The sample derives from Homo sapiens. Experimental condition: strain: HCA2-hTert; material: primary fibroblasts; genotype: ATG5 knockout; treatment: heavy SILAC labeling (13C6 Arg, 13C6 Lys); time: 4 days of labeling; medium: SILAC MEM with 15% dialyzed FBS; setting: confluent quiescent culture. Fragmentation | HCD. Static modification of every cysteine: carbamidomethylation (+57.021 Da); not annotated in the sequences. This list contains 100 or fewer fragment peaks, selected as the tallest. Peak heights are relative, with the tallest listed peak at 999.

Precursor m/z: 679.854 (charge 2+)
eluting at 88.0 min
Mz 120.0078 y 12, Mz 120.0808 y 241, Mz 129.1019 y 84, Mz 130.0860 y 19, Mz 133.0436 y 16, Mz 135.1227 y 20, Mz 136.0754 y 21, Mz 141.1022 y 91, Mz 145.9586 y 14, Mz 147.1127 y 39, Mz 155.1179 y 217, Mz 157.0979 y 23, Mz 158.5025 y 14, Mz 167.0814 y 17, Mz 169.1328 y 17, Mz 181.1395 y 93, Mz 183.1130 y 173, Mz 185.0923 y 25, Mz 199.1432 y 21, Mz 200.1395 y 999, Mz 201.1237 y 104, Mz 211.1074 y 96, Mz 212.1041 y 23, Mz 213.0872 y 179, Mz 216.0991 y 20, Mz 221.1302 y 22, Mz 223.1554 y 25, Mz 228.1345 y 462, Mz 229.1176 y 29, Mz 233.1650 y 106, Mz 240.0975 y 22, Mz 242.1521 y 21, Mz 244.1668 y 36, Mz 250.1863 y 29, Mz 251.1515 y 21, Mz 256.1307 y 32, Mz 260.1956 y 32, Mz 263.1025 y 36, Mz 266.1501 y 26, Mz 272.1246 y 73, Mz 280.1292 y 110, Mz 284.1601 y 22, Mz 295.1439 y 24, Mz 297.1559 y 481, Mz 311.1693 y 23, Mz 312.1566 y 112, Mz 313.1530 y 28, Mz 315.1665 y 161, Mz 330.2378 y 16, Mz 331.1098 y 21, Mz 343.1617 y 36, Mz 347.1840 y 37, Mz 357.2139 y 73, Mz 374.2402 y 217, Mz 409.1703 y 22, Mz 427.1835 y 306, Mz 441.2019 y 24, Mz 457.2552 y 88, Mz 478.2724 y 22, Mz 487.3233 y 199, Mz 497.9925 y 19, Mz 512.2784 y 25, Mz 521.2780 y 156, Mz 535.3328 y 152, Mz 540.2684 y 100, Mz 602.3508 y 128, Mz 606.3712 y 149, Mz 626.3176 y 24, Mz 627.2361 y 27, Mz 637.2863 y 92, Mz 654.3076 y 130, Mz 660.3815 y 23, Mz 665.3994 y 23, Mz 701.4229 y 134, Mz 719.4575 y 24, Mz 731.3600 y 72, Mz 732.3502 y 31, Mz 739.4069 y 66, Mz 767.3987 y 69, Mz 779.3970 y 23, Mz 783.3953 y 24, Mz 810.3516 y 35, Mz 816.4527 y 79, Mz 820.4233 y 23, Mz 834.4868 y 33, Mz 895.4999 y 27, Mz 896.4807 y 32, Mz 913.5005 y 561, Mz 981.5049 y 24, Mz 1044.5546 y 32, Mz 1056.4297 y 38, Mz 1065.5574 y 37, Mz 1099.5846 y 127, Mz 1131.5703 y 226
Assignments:
147.11: y1
260.20: y2
374.24: y3
487.32: y4
602.35: y5
701.42: y6
816.45: y7
913.50: y8
457.26: y8 2+
1131.57: y10
228.13: b2
315.17: b3
129.10: y1-H2O
130.09: y1-NH3
357.21: y3-NH3
895.50: y8-H2O
896.48: y8-NH3
211.11: b2-NH3
297.16: b3-H2O
200.14: a2
183.11: internal-IS-H2O
185.09: internal-PD-CO
201.12: internal-IS
213.09: internal-PD
229.12: internal-DL
312.16: internal-PDV
343.16: internal-DLN
427.18: internal-PDVD
540.27: internal-PDVDL
654.31: internal-PDVDLN
Plausible peptides:
1. NISMPDVDLNLK	0.99
Formula: C58H99N15O20S
Theoretical neutral mass: 1357.6912 Da
Bonds covered: 10 of 11
Organism: Homo sapiens